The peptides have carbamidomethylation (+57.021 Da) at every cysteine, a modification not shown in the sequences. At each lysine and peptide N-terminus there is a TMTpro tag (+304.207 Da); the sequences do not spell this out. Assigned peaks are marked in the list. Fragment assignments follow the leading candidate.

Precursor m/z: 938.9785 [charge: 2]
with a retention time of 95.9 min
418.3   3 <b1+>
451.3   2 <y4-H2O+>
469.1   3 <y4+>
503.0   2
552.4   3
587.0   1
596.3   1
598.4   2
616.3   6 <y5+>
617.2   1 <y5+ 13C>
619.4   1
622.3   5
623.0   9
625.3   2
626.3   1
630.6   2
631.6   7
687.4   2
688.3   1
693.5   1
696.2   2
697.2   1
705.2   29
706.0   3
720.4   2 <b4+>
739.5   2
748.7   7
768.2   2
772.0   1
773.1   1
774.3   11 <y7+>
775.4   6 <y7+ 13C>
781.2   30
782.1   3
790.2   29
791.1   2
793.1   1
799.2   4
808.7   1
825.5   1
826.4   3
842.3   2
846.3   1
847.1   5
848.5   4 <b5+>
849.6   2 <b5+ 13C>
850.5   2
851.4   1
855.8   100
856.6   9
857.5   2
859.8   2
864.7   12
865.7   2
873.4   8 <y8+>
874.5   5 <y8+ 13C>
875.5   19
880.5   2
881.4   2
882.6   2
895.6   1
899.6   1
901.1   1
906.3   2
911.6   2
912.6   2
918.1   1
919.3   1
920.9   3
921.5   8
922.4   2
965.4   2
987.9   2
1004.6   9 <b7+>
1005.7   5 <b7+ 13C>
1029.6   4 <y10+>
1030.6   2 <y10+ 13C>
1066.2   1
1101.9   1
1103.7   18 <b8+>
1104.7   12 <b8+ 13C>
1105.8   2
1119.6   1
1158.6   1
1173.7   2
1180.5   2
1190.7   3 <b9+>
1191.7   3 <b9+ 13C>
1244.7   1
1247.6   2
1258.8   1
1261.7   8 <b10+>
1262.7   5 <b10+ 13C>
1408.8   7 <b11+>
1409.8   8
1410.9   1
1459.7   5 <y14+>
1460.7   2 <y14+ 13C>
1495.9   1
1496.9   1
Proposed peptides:
1) LSNTQGVVSAFSTMM [very strong, 99%]
Theoretical neutral mass: 1875.9395 Da
Error: +1.6 ppm
Backbone bonds with an ion: 8 of 14
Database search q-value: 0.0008
Protein: ATP synthase peripheral stalk subunit OSCP, mitochondrial (ATP5PO, P48047)
Protein positions: 118-132
Species: Homo sapiens
Observed mass: 1875.942 Da
Cleavage: one end was not made by the enzyme
Residues whose order the peaks leave open: S2-T4, G6-V7, S12-M15

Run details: The sample originates from Homo sapiens. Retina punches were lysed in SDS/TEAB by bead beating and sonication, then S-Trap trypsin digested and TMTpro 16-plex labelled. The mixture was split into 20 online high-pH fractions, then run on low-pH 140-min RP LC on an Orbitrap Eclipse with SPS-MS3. Sample conditions: material: retina (macular punch inferior to fovea); mixed in multiplex: post-mortem interval 12 h and 18 h, 7 donors; fraction: high pH fraction 30% acetonitrile. Digestion was done with trypsin. Acquisition details: instrument Orbitrap Eclipse, fragmentation CID. MS2 resolution: low (0.5 m/z tolerance).